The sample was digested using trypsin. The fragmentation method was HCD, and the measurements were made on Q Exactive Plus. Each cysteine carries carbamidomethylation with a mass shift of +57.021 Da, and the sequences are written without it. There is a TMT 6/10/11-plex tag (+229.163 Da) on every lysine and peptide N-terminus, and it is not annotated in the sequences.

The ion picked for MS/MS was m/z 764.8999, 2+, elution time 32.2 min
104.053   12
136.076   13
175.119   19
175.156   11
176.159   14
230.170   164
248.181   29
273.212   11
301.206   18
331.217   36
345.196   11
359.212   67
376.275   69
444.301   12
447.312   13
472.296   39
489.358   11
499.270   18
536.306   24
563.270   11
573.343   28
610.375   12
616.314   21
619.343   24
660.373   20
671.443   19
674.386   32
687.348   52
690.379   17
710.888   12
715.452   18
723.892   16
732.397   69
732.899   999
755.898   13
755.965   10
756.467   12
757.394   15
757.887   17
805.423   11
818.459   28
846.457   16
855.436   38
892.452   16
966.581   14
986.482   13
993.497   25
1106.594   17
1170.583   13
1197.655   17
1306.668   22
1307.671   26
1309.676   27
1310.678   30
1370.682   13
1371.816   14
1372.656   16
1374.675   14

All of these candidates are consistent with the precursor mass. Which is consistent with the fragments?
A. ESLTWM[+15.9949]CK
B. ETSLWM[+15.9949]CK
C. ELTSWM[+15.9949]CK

ELTSWM[+15.9949]CK, listed as C. Matched b and y ion counts: 7 for A, 7 for B and 9 for C.

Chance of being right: 99%
Fragment annotation: 376.275 y1+, 536.306 y2+, 1170.583 y7+, 359.212 b1+, 472.296 b2+, 573.343 b3+, 660.373 b4+, 846.457 b5+, 993.497 b6+, 619.343 y3-CH4SO+, 805.423 y4-CH4SO+, 892.452 y5-CH4SO+, 331.217 a1+, 444.301 a2+, 818.459 a5+, 732.899 parent-CH4SO++, 755.898 parent-H2O++, 104.053 M immonium, 230.170 cleaved tag